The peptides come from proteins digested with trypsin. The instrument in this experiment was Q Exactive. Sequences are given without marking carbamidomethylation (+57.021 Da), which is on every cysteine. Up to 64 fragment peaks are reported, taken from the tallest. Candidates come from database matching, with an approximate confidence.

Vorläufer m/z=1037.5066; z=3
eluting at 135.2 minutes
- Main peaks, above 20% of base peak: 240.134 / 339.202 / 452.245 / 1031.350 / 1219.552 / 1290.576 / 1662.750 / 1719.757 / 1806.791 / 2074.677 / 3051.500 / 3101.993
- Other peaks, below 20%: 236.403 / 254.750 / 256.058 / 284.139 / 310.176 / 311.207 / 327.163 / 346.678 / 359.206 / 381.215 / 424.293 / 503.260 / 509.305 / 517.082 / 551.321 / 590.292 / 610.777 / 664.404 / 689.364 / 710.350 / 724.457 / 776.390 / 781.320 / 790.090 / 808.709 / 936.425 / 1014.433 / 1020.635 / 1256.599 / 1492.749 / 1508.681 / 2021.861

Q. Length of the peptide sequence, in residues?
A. 32 residues in total.

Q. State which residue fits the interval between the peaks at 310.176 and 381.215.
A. The separation is 71.039, consistent with alanine (A) at residue mass 71.037.

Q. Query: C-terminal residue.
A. The residue is arginine (R).

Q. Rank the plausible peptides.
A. (+42.01)-AVPAAVLGPSALSQSGPGSMAPWCSVSSGPSR, 99%

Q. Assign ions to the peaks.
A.
| m/z | ion |
|---|---|
| 240.134 | int PAA |
| 284.139 | int PW |
| 310.176 | b3+ |
| 339.202 | int VPAA |
| 359.206 | y3+ |
| 381.215 | b4+ |
| 452.245 | b5+ |
| 503.260 | y5+ |
| 551.321 | b6+ |
| 590.292 | y6+ |
| 664.404 | b7+ |
| 689.364 | y7+ |
| 776.390 | y8+ |
| 936.425 | y9+ |
| 1219.552 | y11+ |
| 1290.576 | y12+ |
| 1508.681 | y14+ |
| 1662.750 | y16+ |
| 1719.757 | y17+ |
| 1806.791 | y18+ |
| 2021.861 | y20+ |

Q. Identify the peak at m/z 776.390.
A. The ion at m/z 776.390 is y8+, corresponding to the last 8 residues (SVSSGPSR), charge 1+.

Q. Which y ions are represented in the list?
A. y3, y5, y6, y7, y8, y9, y11, y12, y14, y16, y17, y18 and y20.

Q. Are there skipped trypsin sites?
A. None present.